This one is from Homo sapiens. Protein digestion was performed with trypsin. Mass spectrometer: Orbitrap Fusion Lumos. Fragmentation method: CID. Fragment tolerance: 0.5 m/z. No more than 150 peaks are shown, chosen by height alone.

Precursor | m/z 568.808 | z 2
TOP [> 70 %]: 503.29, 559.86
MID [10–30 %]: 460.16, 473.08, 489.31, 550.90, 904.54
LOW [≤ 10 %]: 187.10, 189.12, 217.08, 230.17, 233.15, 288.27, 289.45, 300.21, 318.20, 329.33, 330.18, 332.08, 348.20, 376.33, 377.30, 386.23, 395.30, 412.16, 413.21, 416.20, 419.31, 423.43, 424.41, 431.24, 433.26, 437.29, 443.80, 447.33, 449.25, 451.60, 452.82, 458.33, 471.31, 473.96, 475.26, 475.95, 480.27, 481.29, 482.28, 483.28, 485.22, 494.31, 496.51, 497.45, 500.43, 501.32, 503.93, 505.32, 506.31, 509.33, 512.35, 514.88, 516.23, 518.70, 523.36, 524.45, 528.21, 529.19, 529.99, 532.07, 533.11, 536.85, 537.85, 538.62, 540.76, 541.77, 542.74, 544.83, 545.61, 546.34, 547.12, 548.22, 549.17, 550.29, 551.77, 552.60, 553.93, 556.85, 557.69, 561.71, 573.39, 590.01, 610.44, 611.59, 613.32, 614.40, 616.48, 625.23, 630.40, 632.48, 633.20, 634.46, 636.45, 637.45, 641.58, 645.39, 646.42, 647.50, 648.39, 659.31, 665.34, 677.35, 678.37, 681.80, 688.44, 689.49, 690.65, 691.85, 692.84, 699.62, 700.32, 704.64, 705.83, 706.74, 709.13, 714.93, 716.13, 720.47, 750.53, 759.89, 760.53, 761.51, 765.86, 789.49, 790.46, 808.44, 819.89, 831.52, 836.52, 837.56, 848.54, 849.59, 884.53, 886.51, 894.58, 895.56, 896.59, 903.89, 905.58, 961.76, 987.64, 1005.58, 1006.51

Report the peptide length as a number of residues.
The peptide has 8 residues.

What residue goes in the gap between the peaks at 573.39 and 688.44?
Measured gap 115.05 versus residue mass 115.03: a match to aspartate (D).

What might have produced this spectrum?
(+229.16)-VMIDTDTL (firm)

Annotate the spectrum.
233.15: y2, 460.16: b2, 573.39: b3, 688.44: b4, 789.49: b5, 904.54: b6, 1005.58: b7, 431.24: y4-H2O, 546.34: y5-H2O, 761.51: a5, 559.86: prec-H2O 2+, 689.49: b4 isotope, 905.58: b6 isotope, 1006.51: b7 isotope

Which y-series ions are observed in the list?
y2.

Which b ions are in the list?
b2, b3, b4, b5, b6 and b7.

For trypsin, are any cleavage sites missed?
Missed cleavages: none.